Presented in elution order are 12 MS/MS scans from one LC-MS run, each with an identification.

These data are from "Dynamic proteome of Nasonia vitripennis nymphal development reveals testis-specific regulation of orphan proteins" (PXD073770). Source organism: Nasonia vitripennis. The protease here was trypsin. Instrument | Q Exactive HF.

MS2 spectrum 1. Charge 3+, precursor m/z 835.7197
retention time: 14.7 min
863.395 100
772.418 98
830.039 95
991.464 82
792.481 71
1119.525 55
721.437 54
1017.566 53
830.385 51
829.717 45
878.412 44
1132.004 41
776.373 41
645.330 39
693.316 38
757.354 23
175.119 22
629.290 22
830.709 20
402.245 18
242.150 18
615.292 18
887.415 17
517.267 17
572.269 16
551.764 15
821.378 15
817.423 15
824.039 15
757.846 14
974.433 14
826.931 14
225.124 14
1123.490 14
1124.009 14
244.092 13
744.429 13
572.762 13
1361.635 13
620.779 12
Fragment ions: 175.119 is y(1)+ | 225.124 is b(2)-NH3+ | 242.150 is b(2)+ | 244.092 is internal QD | 402.245 is y(3)+ | 517.267 is y(4)+ | 572.269 is b(9)++ | 615.292 is y(10)-H2O++ | 620.779 is b(10)-NH3++ | 629.290 is b(10)++ | 645.330 is y(5)+ | 693.316 is b(11)++ | 757.354 is b(12)++ | 776.373 is y(6)+ | 821.378 is b(13)++ | 829.717 is precursor-NH3+++ | 863.395 is y(7)+ | 887.415 is b(7)+ | 974.433 is y(8)-NH3+ | 991.464 is y(8)+ | 1119.525 is y(9)+ | 1123.490 is y(18)-NH3++ | 1132.004 is y(18)++ | 1361.635 is y(11)+
Leading candidate: IQDQQHHQQNQQQSMQDQVR selected as M+1
Conf.: 0.99

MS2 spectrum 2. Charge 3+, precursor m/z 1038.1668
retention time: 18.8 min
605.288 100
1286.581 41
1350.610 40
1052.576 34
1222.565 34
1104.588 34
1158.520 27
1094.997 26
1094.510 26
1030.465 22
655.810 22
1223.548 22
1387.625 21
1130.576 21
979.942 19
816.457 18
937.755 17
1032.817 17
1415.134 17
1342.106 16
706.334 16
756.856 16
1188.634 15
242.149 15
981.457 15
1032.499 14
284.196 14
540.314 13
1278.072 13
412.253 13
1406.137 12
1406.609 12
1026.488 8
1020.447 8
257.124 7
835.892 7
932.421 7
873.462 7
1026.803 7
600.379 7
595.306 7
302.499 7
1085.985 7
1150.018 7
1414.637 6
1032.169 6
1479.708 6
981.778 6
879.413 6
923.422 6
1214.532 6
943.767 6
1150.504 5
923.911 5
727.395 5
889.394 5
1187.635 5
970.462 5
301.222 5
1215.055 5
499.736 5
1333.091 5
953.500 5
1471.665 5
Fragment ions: 242.149 is internal LQ | 257.124 is internal QQ | 284.196 is b(3)+ | 412.253 is b(4)+ | 499.736 is y(9)++ | 540.314 is b(5)+ | 605.288 is y(11)++ | 655.810 is y(12)++ | 706.334 is y(13)++ | 756.856 is y(14)++ | 835.892 is y(16)++ | 879.413 is y(17)++ | 979.942 is y(19)++ | 981.457 is y(9)-NH3+ | 1030.465 is y(20)++ | 1085.985 is y(21)-NH3++ | 1094.510 is y(21)++ | 1150.018 is y(22)-NH3++ | 1158.520 is y(22)++ | 1222.565 is y(23)++ | 1278.072 is y(24)-NH3++ | 1286.581 is y(24)++ | 1342.106 is y(25)-NH3++ | 1350.610 is y(25)++ | 1406.137 is y(26)-NH3++ | 1414.637 is y(26)++ | 1415.134 is y(26)++ isotope
Leading candidate: VALQQQQQQTNSSSATTTPNSGEHEAGRR selected as M+1
Conf.: 0.99

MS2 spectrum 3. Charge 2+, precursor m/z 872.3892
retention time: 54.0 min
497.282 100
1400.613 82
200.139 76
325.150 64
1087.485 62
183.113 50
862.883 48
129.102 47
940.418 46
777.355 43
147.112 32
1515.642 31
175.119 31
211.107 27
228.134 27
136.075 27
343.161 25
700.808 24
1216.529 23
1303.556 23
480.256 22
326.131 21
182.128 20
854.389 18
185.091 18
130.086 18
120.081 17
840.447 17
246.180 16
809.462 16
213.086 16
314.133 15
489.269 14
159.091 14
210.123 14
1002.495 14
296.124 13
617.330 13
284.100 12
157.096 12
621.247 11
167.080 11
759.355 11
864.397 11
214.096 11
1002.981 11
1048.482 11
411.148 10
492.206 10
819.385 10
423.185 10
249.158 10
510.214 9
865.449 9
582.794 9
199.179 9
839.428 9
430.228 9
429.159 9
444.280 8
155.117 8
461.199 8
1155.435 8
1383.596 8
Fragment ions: 120.081 is immonium F | 129.102 is y(1)-H2O+ | 130.086 is y(1)-NH3+ | 136.075 is immonium Y | 147.112 is y(1)+ | 157.096 is internal PS-CO | 167.080 is internal PS-H2O | 185.091 is internal PS | 200.139 is a(2)+ | 210.123 is b(2)-H2O+ | 211.107 is b(2)-NH3+ | 213.086 is internal DP | 228.134 is b(2)+ | 246.180 is y(2)+ | 296.124 is internal PSE-H2O | 314.133 is internal PSE | 325.150 is b(3)-H2O+ | 326.131 is b(3)-NH3+ | 343.161 is b(3)+ | 423.185 is b(4)-NH3+ | 429.159 is internal DPSE | 461.199 is internal PSEF | 489.269 is y(4)+ | 510.214 is b(5)-NH3+ | 617.330 is y(5)+ | 700.808 is y(11)++ | 777.355 is y(6)+ | 862.883 is precursor-H2O++ | 940.418 is y(7)+ | 1087.485 is y(8)+ | 1216.529 is y(9)+ | 1303.556 is y(10)+ | 1383.596 is y(11)-NH3+ | 1400.613 is y(11)+ | 1515.642 is y(12)+
Leading candidate: QVDPSEFYC(+57.02)QNEVK selected as M+1
Conf.: 0.99

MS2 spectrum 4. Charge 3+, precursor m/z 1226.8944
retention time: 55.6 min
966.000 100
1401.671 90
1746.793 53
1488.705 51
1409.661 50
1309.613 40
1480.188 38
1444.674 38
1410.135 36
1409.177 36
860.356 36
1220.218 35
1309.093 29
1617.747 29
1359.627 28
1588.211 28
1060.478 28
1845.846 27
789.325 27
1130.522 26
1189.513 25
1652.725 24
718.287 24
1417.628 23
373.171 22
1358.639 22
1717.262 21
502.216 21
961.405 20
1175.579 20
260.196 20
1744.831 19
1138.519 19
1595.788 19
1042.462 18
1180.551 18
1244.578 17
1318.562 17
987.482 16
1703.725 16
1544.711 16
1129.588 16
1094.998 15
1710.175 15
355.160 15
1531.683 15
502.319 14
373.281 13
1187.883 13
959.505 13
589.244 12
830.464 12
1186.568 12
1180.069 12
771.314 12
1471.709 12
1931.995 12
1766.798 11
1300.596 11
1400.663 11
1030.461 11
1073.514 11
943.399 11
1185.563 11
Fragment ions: 260.196 is y(2)+ | 355.160 is b(3)-H2O+ | 373.171 is b(3)+ | 373.281 is y(3)+ | 502.216 is b(4)+ | 502.319 is y(4)+ | 589.244 is b(5)+ | 718.287 is b(6)+ | 771.314 is b(7)-H2O+ | 789.325 is b(7)+ | 830.464 is y(7)+ | 860.356 is b(8)+ | 943.399 is b(9)-H2O+ | 959.505 is y(8)+ | 961.405 is b(9)+ | 987.482 is y(17)++ | 1030.461 is b(19)++ | 1042.462 is b(10)-H2O+ | 1060.478 is b(10)+ | 1073.514 is y(19)++ | 1094.998 is b(20)++ | 1130.522 is y(20)++ | 1138.519 is b(21)++ | 1175.579 is y(10)+ | 1180.069 is y(21)++ | 1187.883 is y(32)+++ | 1189.513 is b(11)+ | 1220.218 is precursor-H2O+++ | 1244.578 is y(22)++ | 1300.596 is y(23)-NH3++ | 1309.093 is y(23)++ | 1318.562 is b(12)+ | 1358.639 is y(24)++ | 1400.663 is y(25)-NH3++ | 1401.671 is y(12)+ | 1409.177 is y(25)++ | 1417.628 is b(13)+ | 1444.674 is y(26)++ | 1480.188 is y(27)++ | 1488.705 is y(13)+ | 1531.683 is b(14)+ | 1544.711 is y(28)++ | 1617.747 is y(14)+ | 1652.725 is b(30)++ | 1703.725 is b(16)+ | 1717.262 is y(31)++ | 1746.793 is y(15)+ | 1845.846 is y(16)+
Leading candidate: DKEESEAATVEEVNGDKVEESPESEEQAEEIIK selected as M+2
Conf.: 0.99

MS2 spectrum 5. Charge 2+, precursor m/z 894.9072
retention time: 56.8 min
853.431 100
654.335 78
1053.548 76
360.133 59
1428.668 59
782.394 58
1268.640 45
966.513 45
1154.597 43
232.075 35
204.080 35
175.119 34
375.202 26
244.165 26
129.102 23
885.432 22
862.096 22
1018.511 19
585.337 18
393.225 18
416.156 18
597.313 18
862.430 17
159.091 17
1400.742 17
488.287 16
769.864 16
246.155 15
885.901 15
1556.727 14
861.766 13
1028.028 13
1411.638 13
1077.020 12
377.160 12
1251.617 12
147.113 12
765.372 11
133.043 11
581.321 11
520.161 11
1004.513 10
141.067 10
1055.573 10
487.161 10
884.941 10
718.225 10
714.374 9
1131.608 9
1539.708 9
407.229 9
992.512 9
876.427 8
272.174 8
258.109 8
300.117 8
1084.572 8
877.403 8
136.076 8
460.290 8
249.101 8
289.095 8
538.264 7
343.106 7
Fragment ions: 133.043 is a(1)+ | 175.119 is y(1)+ | 204.080 is a(2)+ | 232.075 is b(2)+ | 246.155 is y(2)+ | 289.095 is internal QC(+57.02) | 343.106 is b(3)-NH3+ | 360.133 is b(3)+ | 393.225 is y(3)+ | 520.161 is b(4)+ | 597.313 is y(5)+ | 654.335 is y(6)+ | 718.225 is b(6)-NH3+ | 765.372 is y(7)-NH3+ | 769.864 is y(14)-H2O++ | 782.394 is y(7)+ | 853.431 is y(8)+ | 966.513 is y(9)+ | 1053.548 is y(10)+ | 1154.597 is y(11)+ | 1251.617 is y(12)-NH3+ | 1268.640 is y(12)+ | 1411.638 is y(13)-NH3+ | 1428.668 is y(13)+ | 1539.708 is y(14)-NH3+ | 1556.727 is y(14)+
Leading candidate: C(+57.02)AQC(+57.02)NTSLAQGGFFAR selected as M+1
Conf.: 0.99

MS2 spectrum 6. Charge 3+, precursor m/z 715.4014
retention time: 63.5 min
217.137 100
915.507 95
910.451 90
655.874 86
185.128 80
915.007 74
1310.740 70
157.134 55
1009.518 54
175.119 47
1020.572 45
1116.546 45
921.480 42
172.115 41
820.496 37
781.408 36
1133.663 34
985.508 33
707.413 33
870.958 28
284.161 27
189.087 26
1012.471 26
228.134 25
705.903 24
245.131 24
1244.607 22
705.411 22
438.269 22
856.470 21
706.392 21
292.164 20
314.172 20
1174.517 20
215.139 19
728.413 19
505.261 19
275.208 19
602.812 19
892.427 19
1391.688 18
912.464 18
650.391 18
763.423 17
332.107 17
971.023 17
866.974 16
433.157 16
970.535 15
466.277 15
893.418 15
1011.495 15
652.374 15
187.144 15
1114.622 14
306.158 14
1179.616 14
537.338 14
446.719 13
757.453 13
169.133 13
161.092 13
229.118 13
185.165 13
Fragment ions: 157.134 is a(2)+ | 185.128 is b(2)+ | 275.208 is y(2)+ | 314.172 is b(3)+ | 438.269 is y(3)+ | 446.719 is y(7)-H2O++ | 505.261 is y(8)++ | 537.338 is y(4)+ | 650.391 is internal PPKVLD | 652.374 is y(5)+ | 781.408 is y(6)+ | 893.418 is y(7)-NH3+ | 910.451 is y(7)+ | 915.007 is y(16)++ | 915.507 is y(16)++ isotope | 971.023 is y(17)-NH3++ | 1009.518 is y(8)+ | 1020.572 is b(10)+ | 1133.663 is b(11)+ | 1179.616 is y(10)+
Leading candidate: LAEPPKVLDGLVEEDVYKK selected as M+2
Conf.: 0.99

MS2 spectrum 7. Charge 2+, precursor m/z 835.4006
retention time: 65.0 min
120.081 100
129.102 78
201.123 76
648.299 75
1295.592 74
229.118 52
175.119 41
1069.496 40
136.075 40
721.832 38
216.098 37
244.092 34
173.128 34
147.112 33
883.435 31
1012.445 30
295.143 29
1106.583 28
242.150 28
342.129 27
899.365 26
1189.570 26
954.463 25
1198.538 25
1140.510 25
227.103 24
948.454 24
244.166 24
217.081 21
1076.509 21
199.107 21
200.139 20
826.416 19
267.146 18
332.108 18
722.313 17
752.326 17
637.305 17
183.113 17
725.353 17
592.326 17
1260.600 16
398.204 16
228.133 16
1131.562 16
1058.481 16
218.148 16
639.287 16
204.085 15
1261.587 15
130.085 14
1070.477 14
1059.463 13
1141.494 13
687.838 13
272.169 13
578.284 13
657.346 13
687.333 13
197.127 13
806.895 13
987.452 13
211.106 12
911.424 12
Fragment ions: 120.081 is immonium F | 173.128 is a(2)+ | 175.119 is y(1)+ | 183.113 is b(2)-H2O+ | 201.123 is b(2)+ | 398.204 is b(4)-H2O+ | 637.305 is y(5)+ | 752.326 is y(6)+ | 899.365 is y(7)+ | 948.454 is y(8)-CH4SO+ | 1012.445 is y(8)+ | 1076.509 is y(9)-CH4SO+ | 1140.510 is y(9)+
Leading candidate: SLTNLQLM(+15.99)DFSNNR selected as M+1
Conf.: 0.85
Other contenders: SLTNLQ(+0.98)LM(+15.99)DFSNNR [0.10]
Either deamidation, or the instrument picked a heavier isotope.

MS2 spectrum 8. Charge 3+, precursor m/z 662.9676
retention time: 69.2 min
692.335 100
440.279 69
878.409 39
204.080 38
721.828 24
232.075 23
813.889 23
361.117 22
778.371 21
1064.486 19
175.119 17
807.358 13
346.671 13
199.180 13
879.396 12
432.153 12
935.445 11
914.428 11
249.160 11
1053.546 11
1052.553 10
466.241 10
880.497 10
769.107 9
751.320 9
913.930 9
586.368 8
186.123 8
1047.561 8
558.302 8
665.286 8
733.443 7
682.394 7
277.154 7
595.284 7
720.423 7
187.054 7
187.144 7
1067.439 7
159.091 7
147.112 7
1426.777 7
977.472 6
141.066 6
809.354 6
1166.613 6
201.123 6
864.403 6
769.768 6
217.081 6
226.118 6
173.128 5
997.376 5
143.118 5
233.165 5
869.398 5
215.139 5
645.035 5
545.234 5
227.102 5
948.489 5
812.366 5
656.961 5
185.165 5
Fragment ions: 175.119 is y(1)+ | 204.080 is a(2)+ | 227.102 is internal PE | 232.075 is b(2)+ | 346.671 is y(5)++ | 361.117 is b(3)+ | 432.153 is b(4)+ | 466.241 is y(3)+ | 545.234 is b(5)+ | 595.284 is y(4)+ | 656.961 is precursor-H2O+++ | 665.286 is y(11)++ | 692.335 is y(5)+ | 721.828 is y(12)++ | 778.371 is y(13)++ | 807.358 is y(6)+ | 809.354 is b(7)+ | 813.889 is y(14)++ | 869.398 is y(15)-H2O++ | 878.409 is y(15)++ | 913.930 is y(16)++ | 914.428 is y(16)++ isotope | 977.472 is y(8)+ | 1067.439 is b(10)+
Leading candidate: C(+57.02)AEAILENSGLDPEQYR plus a sodium ion in place of a proton (+21.982 Da), site not determined
Conf.: 0.90

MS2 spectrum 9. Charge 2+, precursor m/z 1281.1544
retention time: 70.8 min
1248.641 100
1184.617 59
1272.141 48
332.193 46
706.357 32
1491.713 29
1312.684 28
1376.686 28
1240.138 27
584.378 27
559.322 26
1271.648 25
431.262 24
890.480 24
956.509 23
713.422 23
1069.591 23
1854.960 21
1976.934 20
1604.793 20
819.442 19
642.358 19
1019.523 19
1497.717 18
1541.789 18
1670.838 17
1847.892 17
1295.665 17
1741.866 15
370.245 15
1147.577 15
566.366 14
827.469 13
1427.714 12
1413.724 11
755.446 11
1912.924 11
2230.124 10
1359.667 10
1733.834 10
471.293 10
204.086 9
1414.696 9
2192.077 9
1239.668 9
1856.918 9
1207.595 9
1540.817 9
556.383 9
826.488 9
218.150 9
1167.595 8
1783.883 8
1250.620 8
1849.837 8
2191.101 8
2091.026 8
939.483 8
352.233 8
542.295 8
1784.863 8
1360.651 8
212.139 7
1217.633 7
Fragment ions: 218.150 is y(2)+ | 332.193 is y(3)+ | 352.233 is b(3)-H2O+ | 370.245 is b(3)+ | 431.262 is y(4)+ | 471.293 is b(4)+ | 542.295 is y(5)-NH3+ | 556.383 is a(5)+ | 559.322 is y(5)+ | 566.366 is b(5)-H2O+ | 584.378 is b(5)+ | 642.358 is y(6)-CH4SO+ | 706.357 is y(6)+ | 713.422 is b(6)+ | 755.446 is y(7)-CH4SO+ | 819.442 is y(7)+ | 827.469 is b(7)+ | 890.480 is y(8)+ | 939.483 is b(8)-NH3+ | 956.509 is b(8)+ | 1019.523 is y(9)+ | 1069.591 is b(9)+ | 1147.577 is y(10)+ | 1167.595 is b(10)-NH3+ | 1184.617 is b(10)+ | 1207.595 is b(21)++ | 1248.641 is y(11)+ | 1271.648 is precursor-H2O++ | 1272.141 is precursor-NH3++ | 1295.665 is b(11)-NH3+ | 1312.684 is b(11)+ | 1359.667 is y(12)-NH3+ | 1376.686 is y(12)+ | 1413.724 is b(12)+ | 1427.714 is y(13)-CH4SO+ | 1491.713 is y(13)+ | 1541.789 is b(13)+ | 1604.793 is y(14)+ | 1670.838 is b(14)+ | 1733.834 is y(15)+ | 1741.866 is b(15)+ | 1783.883 is y(16)-CH4SO+ | 1847.892 is y(16)+ | 1854.960 is b(16)+ | 1912.924 is y(17)-CH4SO+ | 1976.934 is y(17)+
Leading candidate: KIQTIENELDQTQEALM(+15.99)QVNAK selected as M+1
Conf.: 0.99

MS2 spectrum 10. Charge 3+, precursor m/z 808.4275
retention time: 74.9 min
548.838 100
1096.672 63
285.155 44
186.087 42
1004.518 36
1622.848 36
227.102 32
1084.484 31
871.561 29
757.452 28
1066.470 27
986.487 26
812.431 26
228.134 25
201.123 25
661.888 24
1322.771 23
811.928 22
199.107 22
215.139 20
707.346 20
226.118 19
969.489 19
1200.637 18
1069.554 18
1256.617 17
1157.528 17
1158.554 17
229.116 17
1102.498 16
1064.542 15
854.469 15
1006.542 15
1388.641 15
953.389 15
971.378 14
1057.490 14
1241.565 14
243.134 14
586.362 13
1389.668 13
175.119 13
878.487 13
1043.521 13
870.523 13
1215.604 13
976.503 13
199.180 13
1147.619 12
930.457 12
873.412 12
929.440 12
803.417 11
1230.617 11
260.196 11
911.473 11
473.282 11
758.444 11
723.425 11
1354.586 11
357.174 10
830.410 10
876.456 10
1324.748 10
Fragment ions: 175.119 is y(1)+ | 186.087 is b(2)+ | 285.155 is b(3)+ | 473.282 is y(4)+ | 586.362 is y(5)+ | 723.425 is y(6)+ | 803.417 is y(14)-NH3++ | 811.928 is y(14)++ | 812.431 is y(14)++ isotope | 854.469 is y(7)+ | 969.489 is y(8)+ | 1069.554 is y(19)++ | 1256.617 is y(10)+ | 1622.848 is y(14)+
Leading candidate: NAVMNAAKPGVLWTDMHLLANR selected as M+1
Conf.: 0.85

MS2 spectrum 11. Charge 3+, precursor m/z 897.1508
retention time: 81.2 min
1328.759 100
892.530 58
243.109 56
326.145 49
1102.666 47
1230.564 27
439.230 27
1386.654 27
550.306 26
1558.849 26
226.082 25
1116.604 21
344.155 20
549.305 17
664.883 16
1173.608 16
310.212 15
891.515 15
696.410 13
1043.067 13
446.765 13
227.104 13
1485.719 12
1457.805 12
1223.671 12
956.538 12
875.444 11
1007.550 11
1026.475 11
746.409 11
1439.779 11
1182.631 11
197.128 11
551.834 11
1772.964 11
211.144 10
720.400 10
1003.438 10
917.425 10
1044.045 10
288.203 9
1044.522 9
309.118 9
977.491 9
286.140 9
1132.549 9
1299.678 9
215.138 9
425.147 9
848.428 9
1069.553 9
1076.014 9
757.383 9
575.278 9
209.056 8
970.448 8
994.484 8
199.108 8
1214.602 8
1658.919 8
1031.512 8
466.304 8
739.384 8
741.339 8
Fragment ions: 197.128 is internal PV | 199.108 is internal EP-CO | 211.144 is internal PL | 215.138 is internal TI | 226.082 is b(2)-NH3+ | 227.104 is internal EP | 243.109 is b(2)+ | 286.140 is internal GLD | 310.212 is internal LPV | 326.145 is b(3)-H2O+ | 344.155 is b(3)+ | 439.230 is b(4)-H2O+ | 446.765 is y(8)++ | 551.834 is y(10)++ | 664.883 is y(12)++ | 696.410 is y(6)+ | 720.400 is y(13)-H2O++ | 892.530 is y(8)+ | 1007.550 is y(19)++ | 1031.512 is b(10)+ | 1043.067 is y(20)++ | 1102.666 is y(10)+ | 1116.604 is y(21)++ | 1214.602 is b(12)-NH3+ | 1223.671 is y(23)++ | 1328.759 is y(12)+ | 1439.779 is y(13)-H2O+ | 1457.805 is y(13)+ | 1558.849 is y(14)+ | 1772.964 is y(16)+
Leading candidate: NQTIFAAGLDVTEPEPLPVGHELLK selected as M+1
Conf.: 0.99

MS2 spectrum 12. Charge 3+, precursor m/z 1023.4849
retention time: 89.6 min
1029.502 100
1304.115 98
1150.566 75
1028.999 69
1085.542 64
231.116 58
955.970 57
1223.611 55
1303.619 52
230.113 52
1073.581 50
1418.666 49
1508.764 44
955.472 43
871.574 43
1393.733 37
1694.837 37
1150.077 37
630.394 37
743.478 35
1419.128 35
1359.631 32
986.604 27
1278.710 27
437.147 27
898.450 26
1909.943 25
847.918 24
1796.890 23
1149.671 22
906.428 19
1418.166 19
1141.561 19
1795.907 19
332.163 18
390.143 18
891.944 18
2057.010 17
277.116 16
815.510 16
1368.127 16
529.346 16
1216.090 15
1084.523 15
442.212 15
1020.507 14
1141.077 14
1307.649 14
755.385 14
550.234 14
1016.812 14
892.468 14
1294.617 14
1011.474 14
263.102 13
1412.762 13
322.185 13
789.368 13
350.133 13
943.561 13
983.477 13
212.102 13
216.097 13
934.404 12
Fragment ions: 212.102 is internal TQ-H2O | 216.097 is internal NT | 230.113 is internal TQ | 231.116 is b(2)+ | 332.163 is b(3)+ | 390.143 is internal TQC(+57.02) | 437.147 is internal C(+57.02)FE | 442.212 is b(4)-H2O+ | 529.346 is y(4)+ | 550.234 is internal C(+57.02)FEL | 630.394 is y(5)+ | 743.478 is y(6)+ | 847.918 is y(13)++ | 871.574 is y(7)+ | 898.450 is y(14)++ | 955.472 is y(15)++ | 955.970 is y(15)++ isotope | 986.604 is y(8)+ | 1016.812 is precursor-NH3+++ | 1020.507 is y(16)-NH3++ | 1028.999 is y(16)++ | 1029.502 is y(16)++ isotope | 1085.542 is y(17)++ | 1141.077 is y(18)-H2O++ | 1141.561 is y(18)-NH3++ | 1149.671 is y(9)+ | 1150.077 is y(18)++ | 1223.611 is y(19)++ | 1278.710 is y(10)+ | 1294.617 is y(20)-H2O++ | 1303.619 is y(20)++ | 1304.115 is y(20)++ isotope | 1393.733 is y(11)+ | 1418.166 is y(22)++ | 1418.666 is y(22)++ isotope | 1508.764 is y(12)+ | 1694.837 is y(13)+ | 1795.907 is y(14)+ | 1909.943 is y(15)+ | 2057.010 is y(16)+
Leading candidate: VMTQC(+57.02)FELFNTWDDEYDKLTQLLR selected as M+3
Conf.: 0.90
Other contenders: VMTQ(+0.98)C(+57.02)FELFNTWDDEYDKLTQLLR selected as M+2 [0.05]
Either deamidation, or the instrument picked a heavier isotope.